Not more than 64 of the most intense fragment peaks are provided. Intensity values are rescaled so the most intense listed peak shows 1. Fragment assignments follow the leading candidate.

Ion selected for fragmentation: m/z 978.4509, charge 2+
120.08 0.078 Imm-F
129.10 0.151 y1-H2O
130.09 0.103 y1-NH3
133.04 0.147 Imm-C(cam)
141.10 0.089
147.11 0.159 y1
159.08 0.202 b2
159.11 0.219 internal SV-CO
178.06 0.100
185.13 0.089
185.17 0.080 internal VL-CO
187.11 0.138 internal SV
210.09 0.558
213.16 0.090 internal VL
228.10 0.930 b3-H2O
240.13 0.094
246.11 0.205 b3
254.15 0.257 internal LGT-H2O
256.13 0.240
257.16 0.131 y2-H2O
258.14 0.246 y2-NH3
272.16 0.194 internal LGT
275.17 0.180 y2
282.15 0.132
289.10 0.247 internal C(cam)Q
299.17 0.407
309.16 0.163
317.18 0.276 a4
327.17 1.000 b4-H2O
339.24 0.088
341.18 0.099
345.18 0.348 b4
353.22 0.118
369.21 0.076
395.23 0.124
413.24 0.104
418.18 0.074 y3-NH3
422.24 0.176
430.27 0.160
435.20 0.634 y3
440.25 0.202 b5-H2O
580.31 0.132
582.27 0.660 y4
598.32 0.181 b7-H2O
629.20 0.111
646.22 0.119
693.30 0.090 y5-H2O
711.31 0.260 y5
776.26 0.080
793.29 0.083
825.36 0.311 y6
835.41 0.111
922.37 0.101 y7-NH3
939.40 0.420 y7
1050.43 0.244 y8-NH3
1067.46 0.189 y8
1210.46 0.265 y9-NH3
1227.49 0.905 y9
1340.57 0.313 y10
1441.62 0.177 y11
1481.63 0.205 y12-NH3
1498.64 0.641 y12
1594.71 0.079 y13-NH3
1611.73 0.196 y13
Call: ASSVLGTIC(cam)QNNEFC(cam)QK
Confidence: 99%
Chemical formula: C80H130N24O29S2 | Calculated monoisotopic mass: 1954.8877 Da | Error: -0.2 ppm | Matched intensity: 77% | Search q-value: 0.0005 | Observed mass: 1954.887 Da | Stretches of unproven order: A1-S2

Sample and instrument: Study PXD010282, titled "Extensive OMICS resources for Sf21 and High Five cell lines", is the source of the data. Species listed for the study: Spodoptera frugiperda and Trichoplusia ni. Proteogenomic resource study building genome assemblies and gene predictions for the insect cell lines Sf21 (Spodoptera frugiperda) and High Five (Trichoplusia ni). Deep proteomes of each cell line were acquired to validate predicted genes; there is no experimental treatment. The sample: strain: Sf21; material: cells; extract: tryptic peptides, high pH reversed-phase prefractionated; method: MaxQuant Andromeda peak list, HCD FTMS. Enzyme used for proteolysis: trypsin. These are deconvoluted peaks, so an ion of higher charge, the precursor included, can appear at its 1+ m/z.